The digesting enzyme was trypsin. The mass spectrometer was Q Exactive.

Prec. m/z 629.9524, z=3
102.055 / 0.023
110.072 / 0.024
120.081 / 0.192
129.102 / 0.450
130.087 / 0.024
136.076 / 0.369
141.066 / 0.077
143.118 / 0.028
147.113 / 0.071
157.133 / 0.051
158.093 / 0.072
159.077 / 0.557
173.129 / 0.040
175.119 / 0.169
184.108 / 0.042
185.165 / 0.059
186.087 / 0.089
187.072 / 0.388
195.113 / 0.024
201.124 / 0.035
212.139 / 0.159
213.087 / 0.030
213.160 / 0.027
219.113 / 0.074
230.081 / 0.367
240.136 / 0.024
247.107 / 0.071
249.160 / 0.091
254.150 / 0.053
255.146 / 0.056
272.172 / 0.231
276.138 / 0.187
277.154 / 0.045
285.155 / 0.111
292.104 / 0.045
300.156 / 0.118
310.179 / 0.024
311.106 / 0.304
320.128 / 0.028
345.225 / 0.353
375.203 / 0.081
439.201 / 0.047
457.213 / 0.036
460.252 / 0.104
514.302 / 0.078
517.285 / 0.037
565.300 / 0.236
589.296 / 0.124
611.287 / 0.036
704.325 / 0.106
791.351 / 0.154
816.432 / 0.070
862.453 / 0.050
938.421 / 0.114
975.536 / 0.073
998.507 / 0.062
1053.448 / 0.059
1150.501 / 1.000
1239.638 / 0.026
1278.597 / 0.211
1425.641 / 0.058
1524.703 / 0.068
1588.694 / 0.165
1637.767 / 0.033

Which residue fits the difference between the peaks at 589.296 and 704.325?
Measured gap 115.029 versus residue mass 115.027: a match to aspartate (D).

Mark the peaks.
102.055 [imm(E)], 120.081 [imm(F)], 136.076 [imm(Y)], 158.093 [y1-17], 159.077 [a2], 175.119 [y1], 187.072 [b2], 213.087 [int PD], 249.160 [int IY-28], 276.138 [int M[Oxidation]K], 277.154 [int IY], 300.156 [b3], 311.106 [int YM[Oxidation]], 345.225 [y3], 439.201 [int YM[Oxidation]K], 460.252 [y4], 589.296 [y5], 704.325 [y6], 791.351 [y7], 938.421 [y8], 1053.448 [y9], 1150.501 [y10], 1278.597 [y11], 1425.641 [y12], 1524.703 [y13-64], 1588.694 [y13]

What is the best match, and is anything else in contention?
DAIYM[Oxidation]KPDFSDEDGIR
Confidence: near certain

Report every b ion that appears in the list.
b2 and b3.

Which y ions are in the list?
y1, y3, y4, y5, y6, y7, y8, y9, y10, y11, y12 and y13.

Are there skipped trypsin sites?
Zero.

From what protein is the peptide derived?
Uncharacterized ABC transporter ATP-binding protein YkpA (ykpA, O31716), residues 100 to 115.